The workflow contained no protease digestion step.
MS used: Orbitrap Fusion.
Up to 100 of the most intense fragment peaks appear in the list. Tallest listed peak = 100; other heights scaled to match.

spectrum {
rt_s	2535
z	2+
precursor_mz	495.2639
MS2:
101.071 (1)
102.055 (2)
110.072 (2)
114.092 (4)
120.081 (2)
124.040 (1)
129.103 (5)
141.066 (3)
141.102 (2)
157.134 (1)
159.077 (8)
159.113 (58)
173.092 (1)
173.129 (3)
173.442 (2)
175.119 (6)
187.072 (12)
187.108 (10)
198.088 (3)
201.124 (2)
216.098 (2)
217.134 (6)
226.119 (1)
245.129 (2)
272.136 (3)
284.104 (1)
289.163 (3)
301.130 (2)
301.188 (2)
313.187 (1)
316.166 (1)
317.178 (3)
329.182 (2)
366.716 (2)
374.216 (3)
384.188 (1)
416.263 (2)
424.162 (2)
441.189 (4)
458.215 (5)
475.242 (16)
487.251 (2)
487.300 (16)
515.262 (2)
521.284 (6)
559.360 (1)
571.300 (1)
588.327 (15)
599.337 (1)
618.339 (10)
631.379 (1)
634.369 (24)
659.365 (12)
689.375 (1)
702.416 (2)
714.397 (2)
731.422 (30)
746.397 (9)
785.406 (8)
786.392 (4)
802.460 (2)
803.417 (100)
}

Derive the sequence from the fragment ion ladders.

Taking the precursor at m/z 495.2639 with its charge of 2+, we get a neutral mass of 988.513 Da.

Take water plus a proton (19.018) as the start and read the y series from the C-terminus:
y1 175.119: +156.101 = R
y2 289.163: +114.044 = N
y3 475.242: +186.079 = W
y4 588.327: +113.085 = L/I
y5 659.365: +71.038 = A
y6 746.397: +87.032 = S
y7 803.417: +57.020 = G
Mass difference, last y ion to MH+: 186.10 = possibly S + V

Result: <gap 186.10>GSALWNR, incomplete where a mass is shown. Leu and Ile weigh the same, so both are written L.

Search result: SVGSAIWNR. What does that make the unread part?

Gap 186.10 -> SV (186.100)
Total: 988.509 Da calculated, 988.513 Da from the precursor.

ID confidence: 0.99
Marked peaks: y7 at 803.417, a2 at 159.113, y3 at 475.242, y4 at 588.327, y5 at 659.365, b2 at 187.108, y6 at 746.397, internal-SA at 159.077, y7-H2O at 785.406, y1 at 175.119, y3-NH3 at 458.215, y7-NH3 at 786.392, internal-SA-H2O at 141.066, y2-NH3 at 272.136, internal-GSA-H2O at 198.088, y2 at 289.163, internal-GSAI at 329.182, internal-WN at 301.130, internal-GSA at 216.098, b3-H2O at 226.119, y4-NH3 at 571.300, b5-H2O at 384.188
Probable second peptide in the scan: GEAPFAQRI (2+, m/z 494.77): b2 at 187.072, y3 at 416.263, y4 at 487.300, y5 at 634.369, y6 at 731.422, y7 at 802.460